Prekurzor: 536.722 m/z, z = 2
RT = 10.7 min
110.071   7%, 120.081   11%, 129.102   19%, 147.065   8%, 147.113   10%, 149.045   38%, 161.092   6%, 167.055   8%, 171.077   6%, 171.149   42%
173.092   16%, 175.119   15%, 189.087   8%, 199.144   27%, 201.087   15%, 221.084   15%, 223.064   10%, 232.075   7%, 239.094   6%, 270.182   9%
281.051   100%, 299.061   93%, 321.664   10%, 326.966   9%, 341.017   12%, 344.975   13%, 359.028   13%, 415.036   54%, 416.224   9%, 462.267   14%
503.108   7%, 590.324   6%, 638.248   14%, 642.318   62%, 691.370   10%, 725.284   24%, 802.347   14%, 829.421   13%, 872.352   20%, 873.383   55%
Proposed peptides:
1) AEFSSESC[Carbamidomethyl]R [0.80]
Matched peaks:
120.08	imm. F
173.09	a2
175.12	y1
201.09	b2
638.25	y5
725.28	y6
872.35	y7

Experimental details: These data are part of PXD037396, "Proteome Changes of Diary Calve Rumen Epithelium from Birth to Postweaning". The sample under study is from Bos taurus. The digest was prepared with trypsin. Instrument = Q Exactive HF; fragmentation = HCD.